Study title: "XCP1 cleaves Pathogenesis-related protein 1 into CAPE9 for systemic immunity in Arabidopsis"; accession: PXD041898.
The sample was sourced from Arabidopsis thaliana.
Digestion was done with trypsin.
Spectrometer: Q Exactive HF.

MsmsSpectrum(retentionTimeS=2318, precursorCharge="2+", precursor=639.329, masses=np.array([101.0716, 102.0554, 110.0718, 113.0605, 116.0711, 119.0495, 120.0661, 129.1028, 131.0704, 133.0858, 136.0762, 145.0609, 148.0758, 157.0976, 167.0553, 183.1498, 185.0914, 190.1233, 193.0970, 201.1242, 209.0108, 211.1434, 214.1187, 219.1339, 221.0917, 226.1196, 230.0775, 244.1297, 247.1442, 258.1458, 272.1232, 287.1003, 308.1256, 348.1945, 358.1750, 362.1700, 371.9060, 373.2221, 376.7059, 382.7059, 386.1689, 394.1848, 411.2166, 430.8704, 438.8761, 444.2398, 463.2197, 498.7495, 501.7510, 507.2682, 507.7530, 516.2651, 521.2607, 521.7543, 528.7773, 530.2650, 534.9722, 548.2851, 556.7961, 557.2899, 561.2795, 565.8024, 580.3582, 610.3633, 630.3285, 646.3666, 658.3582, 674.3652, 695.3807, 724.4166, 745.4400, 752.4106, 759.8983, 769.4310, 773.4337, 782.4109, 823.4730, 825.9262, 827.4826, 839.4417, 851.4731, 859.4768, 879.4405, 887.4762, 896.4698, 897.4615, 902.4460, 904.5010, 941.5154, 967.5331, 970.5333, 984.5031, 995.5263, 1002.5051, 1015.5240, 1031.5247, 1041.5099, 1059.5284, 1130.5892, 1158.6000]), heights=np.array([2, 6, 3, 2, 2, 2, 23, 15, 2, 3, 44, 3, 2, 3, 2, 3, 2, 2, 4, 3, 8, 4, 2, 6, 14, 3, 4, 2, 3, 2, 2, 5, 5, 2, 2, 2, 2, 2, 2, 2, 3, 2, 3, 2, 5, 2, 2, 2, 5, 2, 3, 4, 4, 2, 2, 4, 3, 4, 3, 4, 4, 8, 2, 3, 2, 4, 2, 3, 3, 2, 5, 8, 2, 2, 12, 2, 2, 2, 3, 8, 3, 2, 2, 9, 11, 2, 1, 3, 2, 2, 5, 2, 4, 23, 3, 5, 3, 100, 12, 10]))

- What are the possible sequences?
  YGSPRIVNDGVT
Confidence: very high

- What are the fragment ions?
  * 120.0661 = y1+
* 219.1339 = y2+
* 970.5333 = y9+
* 221.0917 = b2+
* 308.1256 = b3+
* 561.2795 = b5+
* 674.3652 = b6+
* 773.4337 = b7+
* 887.4762 = b8+
* 444.2398 = b8++
* 1002.5051 = b9+
* 501.7510 = b9++
* 1059.5284 = b10+
* 530.2650 = b10++
* 1158.6000 = b11+
* 102.0554 = y1-H2O+
* 201.1242 = y2-H2O+
* 258.1458 = y3-H2O+
* 984.5031 = b9-H2O+
* 1041.5099 = b10-H2O+
* 521.2607 = b10-H2O++
* 521.7543 = b10-NH3++
* 193.0970 = a2+
* 646.3666 = a6+
* 745.4400 = a7+
* 859.4768 = a8+
* 1031.5247 = a10+
* 630.3285 = prec-H2O++
* 129.1028 = internal-GV-CO
* 145.0609 = internal-GS
* 157.0976 = internal-GV
* 185.0914 = internal-SP
* 214.1187 = internal-VN
* 230.0775 = internal-ND
* 272.1232 = internal-DGV
* 287.1003 = internal-NDG
* 386.1689 = internal-VNDG
* 580.3582 = internal-PRIVN
* 695.3807 = internal-PRIVND
* 136.0762 = immonium Y